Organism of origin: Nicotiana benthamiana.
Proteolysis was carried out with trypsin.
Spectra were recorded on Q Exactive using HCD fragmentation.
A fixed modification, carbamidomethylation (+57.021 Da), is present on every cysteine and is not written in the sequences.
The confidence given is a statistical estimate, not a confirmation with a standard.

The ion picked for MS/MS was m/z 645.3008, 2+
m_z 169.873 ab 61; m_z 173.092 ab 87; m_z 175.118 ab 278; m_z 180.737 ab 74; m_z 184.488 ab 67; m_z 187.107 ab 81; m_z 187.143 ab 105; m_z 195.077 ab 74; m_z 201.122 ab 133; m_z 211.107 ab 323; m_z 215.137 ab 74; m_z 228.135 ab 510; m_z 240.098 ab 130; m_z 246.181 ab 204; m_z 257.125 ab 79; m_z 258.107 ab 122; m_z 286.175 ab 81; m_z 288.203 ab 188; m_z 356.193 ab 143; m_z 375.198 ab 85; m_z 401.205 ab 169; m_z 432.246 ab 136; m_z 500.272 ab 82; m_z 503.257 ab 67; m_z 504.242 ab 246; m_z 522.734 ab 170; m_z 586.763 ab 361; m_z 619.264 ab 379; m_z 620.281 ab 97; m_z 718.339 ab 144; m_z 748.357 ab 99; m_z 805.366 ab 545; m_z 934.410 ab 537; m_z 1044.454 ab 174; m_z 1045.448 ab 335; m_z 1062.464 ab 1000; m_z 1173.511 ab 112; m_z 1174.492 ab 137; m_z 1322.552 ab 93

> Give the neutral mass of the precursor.
1288.587 Da, obtained as 2 × (m/z − 1.00728).

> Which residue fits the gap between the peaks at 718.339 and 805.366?
Taking the difference yields 87.027, in agreement with serine (S), residue mass 87.032.

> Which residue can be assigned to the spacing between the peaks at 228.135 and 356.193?
They sit 128.058 apart, and that matches glutamine (Q) (residue mass 128.059).

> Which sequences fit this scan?
VQQESVDEAER
Confidence: 99%

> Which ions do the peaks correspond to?
y1 175.118 | SV internal 187.107 | b2-NH3 211.107 | b2 228.135 | QE-H2O internal 240.098 | QQ internal 257.125 | QE internal 258.107 | b3 356.193 | y3 375.198 | y4 504.242 | y9-H2O++ 522.734 | y10-H2O++ 586.763 | y5 619.264 | y6 718.339 | y7 805.366 | y8 934.410 | y9-H2O 1044.454 | y9-NH3 1045.448 | y9 1062.464 | y10-NH3 1173.511

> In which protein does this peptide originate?
Dedicator of cytokinesis protein 7 isoform X1 (LOC104223519, A0A1U7WGA9, Nicotiana sylvestris), residues 717 to 727; it is shared, with other genes numbering 3.

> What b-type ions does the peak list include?
b2 and b3.

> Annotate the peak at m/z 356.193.
m/z 356.193 is identified as b3, representing the first 3 residues (VQQ), charge 1+.